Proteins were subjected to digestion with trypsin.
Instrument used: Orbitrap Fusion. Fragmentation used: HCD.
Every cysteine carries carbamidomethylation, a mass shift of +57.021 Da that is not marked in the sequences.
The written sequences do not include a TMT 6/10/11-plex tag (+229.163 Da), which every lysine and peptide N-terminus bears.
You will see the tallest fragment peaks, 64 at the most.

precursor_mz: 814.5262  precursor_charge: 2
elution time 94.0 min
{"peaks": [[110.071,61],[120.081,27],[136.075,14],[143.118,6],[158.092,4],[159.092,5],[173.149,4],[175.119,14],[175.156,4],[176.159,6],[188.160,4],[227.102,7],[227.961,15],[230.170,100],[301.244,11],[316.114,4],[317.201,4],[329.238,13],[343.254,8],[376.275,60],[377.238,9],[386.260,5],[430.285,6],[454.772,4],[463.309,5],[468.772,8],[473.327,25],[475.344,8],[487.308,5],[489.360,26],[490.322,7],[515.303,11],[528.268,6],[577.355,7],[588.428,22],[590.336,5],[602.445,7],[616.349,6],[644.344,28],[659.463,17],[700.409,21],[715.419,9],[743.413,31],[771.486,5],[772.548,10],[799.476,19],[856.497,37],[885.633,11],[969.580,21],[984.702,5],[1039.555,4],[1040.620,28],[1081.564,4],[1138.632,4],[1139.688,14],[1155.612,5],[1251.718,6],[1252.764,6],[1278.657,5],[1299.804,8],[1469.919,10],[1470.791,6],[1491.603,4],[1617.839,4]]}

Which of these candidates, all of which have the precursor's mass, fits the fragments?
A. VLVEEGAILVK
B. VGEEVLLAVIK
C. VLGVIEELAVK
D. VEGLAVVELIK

Candidate B, VGEEVLLAVIK. Per candidate, the matched b and y ions number 10 for A, 18 for B, 7 for C and 8 for D.

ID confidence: firm
Ions assigned: 230.170 (cleaved tag); 301.244 (a1); 316.114 (internal GEE); 329.238 (b1); 376.275 (y1); 386.260 (b2); 487.308 (a3); 489.360 (y2); 515.303 (b3); 588.428 (y3); 616.349 (a4); 644.344 (b4); 659.463 (y4); 715.419 (a5); 743.413 (b5); 772.548 (y5); 856.497 (b6); 885.633 (y6); 969.580 (b7); 984.702 (y7); 1040.620 (b8); 1139.688 (b9); 1252.764 (b10); 1299.804 (y10)